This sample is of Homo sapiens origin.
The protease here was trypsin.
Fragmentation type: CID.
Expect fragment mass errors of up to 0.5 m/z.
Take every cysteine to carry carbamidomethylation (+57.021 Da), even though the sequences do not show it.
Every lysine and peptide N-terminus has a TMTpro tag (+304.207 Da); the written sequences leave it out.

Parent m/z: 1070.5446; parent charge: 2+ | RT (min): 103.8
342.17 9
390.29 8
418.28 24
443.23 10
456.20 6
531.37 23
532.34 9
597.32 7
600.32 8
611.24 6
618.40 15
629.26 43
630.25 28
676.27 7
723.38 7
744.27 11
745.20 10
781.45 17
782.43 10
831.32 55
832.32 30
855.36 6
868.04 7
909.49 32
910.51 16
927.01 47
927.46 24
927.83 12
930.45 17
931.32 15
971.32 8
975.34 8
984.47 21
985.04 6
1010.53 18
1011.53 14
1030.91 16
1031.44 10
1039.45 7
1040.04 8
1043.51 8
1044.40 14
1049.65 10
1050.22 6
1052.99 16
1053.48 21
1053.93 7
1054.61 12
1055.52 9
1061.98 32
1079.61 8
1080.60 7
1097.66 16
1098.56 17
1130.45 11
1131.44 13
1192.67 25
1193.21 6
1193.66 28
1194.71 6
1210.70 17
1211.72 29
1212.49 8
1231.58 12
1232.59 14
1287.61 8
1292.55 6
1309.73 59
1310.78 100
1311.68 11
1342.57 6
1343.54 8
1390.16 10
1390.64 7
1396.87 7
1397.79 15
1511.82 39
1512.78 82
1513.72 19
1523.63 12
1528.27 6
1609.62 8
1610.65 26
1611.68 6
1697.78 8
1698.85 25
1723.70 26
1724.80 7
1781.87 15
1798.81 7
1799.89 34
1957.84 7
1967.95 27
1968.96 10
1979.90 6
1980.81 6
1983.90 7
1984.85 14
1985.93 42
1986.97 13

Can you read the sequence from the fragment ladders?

Taking the precursor at m/z 1070.5446 with its charge of 2+, we get a neutral mass of 2139.075 Da.

Beginning at water plus a proton (19.018), read the y ions from the C-terminus:
y2 342.17: +323.15 = a mass that would fit C(+57.02) + Y, or H + W
y3 443.23: +101.06 = T
y(n) 629.26: +186.03 = a mass that would fit W, or A + D, or E + G, or S + V
y(n) 744.27: +115.01 = D
y(n) 831.32: +87.05 = S
y(n) 930.45: +99.13 = V
y(n) 1043.51: +113.06 = L/I
y(n) 1130.45: +86.94 = S
y(n) 1231.58: +101.13 = T
y(n) 1609.62: +378.04 = a gap, left open
Subtract the last y ion from the whole peptide (MH+): 530.46 = a mass that would fit E + P, or L/I + L/I, after taking off the terminal +304.21

From the N-terminus, the b series, with one proton (1.007) as its origin:
b1 418.28: +417.27 = L/I with the terminal +304.21
b2 531.37: +113.09 = L/I
b3 618.40: +87.03 = S
b4 781.45: +163.05 = Y
b5 909.49: +128.04 = Q
b6 1010.53: +101.04 = T
b7 1097.66: +87.13 = S
b8 1210.70: +113.04 = L/I
b9 1309.73: +99.03 = V
b10 1396.87: +87.14 = S
b11 1511.82: +114.95 = D
b(n) 1697.78: +185.96 = a mass that would fit W, or A + D, or E + G, or S + V
b(n) 1798.81: +101.03 = T
Going from the last b ion to the whole peptide (MH+ minus water): 323.26 = a mass that would fit C(+57.02) + Y, or H + W

That gives LLSYQTSLVSD[185.96 Da]T[323.15 Da]; these steps do not settle the rest. L stands for leucine or isoleucine, which have the same mass.

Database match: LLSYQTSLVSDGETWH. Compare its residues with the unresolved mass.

185.96 = GE (calculated 186.064)
323.15 = WH (calculated 323.138)
The whole peptide comes to 2139.081 Da, against 2139.075 measured.

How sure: 0.99
Peak labels: [(342.17, "y2"), (390.29, "a1"), (418.28, "b1"), (443.23, "y3"), (531.37, "b2"), (532.34, "b2 isotope"), (600.32, "b3-H2O"), (611.24, "y5-H2O"), (618.40, "b3"), (629.26, "y5"), (744.27, "y6"), (781.45, "b4"), (782.43, "b4 isotope"), (831.32, "y7"), (832.32, "y7 isotope"), (909.49, "b5"), (910.51, "b5 isotope"), (930.45, "y8"), (1010.53, "b6"), (1011.53, "b6 isotope"), (1043.51, "y9"), (1079.61, "b7-H2O"), (1097.66, "b7"), (1130.45, "y10"), (1192.67, "b8-H2O"), (1193.66, "b8-NH3"), (1194.71, "b8-NH3 isotope"), (1210.70, "b8"), (1231.58, "y11"), (1309.73, "b9"), (1342.57, "y12-NH3"), (1396.87, "b10"), (1511.82, "b11"), (1609.62, "y14"), (1697.78, "b13"), (1781.87, "b14-NH3"), (1798.81, "b14"), (1967.95, "b15-NH3"), (1968.96, "b15-NH3 isotope")]